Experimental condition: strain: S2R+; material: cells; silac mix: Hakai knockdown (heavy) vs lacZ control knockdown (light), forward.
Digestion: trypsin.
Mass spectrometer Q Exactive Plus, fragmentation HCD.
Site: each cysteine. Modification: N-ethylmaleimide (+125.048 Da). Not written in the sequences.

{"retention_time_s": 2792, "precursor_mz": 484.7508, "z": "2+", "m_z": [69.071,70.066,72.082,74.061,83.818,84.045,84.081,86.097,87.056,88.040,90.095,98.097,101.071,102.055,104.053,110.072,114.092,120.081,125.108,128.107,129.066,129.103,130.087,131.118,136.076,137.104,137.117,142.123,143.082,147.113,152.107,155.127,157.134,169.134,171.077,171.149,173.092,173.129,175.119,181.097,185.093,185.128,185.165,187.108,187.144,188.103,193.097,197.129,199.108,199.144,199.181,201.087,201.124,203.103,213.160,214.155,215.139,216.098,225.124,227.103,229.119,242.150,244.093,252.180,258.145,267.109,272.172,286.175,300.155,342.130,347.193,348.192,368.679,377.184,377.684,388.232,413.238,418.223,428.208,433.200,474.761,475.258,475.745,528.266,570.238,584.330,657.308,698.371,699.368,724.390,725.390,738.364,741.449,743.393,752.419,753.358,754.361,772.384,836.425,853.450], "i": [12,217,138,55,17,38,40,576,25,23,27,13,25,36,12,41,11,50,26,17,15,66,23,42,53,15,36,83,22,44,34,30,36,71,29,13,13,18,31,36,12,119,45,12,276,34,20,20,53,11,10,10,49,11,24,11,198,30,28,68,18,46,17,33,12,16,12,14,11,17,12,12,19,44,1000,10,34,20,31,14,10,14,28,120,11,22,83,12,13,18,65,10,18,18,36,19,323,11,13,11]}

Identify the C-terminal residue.
Arginine (R)

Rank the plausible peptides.
LTPEDIDR(+10)
Assignment confidence: 99%

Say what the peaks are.
377.684 = y6²⁺, 86.097 = immonium L/I, 754.361 = y6, 187.144 = a2, 70.066 = immonium P, 215.139 = b2, 528.266 = y4, 185.128 = y1, 657.308 = y5, 227.103 = internal PE, 74.061 = immonium T, 199.108 = internal TP, 201.124 = internal DI-CO, 84.045 = immonium E-H2O, 102.055 = immonium E, 181.097 = internal TP-H2O, 413.238 = y3, 428.208 = y7²⁺, 475.745 = p-H2O²⁺, 88.040 = immonium D, 197.129 = b2-H2O, 368.679 = y6-H2O²⁺, 229.119 = internal DI, 342.130 = internal PED, 570.238 = internal PEDID, 300.155 = y2